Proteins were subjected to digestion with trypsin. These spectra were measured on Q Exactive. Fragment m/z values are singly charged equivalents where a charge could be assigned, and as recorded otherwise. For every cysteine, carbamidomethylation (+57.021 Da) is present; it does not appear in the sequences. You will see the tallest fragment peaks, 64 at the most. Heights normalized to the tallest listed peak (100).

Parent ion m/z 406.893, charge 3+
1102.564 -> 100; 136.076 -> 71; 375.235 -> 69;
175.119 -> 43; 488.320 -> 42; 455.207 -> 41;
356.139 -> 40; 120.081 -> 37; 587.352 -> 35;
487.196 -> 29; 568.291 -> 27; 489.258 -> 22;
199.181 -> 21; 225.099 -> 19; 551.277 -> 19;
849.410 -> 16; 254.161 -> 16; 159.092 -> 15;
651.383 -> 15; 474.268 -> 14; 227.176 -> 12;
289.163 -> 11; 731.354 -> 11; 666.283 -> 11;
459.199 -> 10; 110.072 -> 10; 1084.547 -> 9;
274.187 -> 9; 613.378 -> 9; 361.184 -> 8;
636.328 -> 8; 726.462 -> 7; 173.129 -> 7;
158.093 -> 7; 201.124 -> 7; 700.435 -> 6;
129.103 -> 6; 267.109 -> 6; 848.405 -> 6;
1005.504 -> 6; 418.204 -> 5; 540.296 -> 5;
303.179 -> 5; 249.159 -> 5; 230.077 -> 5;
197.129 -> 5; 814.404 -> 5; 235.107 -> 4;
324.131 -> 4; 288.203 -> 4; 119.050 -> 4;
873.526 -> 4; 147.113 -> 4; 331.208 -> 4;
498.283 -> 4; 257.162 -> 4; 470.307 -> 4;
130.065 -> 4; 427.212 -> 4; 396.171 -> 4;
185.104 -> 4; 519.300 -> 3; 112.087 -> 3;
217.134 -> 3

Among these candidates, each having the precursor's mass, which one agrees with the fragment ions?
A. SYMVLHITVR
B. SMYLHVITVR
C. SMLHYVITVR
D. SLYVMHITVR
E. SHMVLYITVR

Option E.

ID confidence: 0.99
Ion assignments: H immonium (110.07); R-NH3 immonium (112.09); Y immonium (136.08); y1-NH3 (158.09); int TV-CO (173.13); y1 (175.12); int TV (201.12); b2 (225.10); y2-NH3 (257.16); y2 (274.19); b3 (356.14); y3 (375.24); a4 (427.21); b4 (455.21); y4-H2O (470.31); y4 (488.32); a5 (540.30); b5 (568.29); y5 (651.38); b6 (731.35)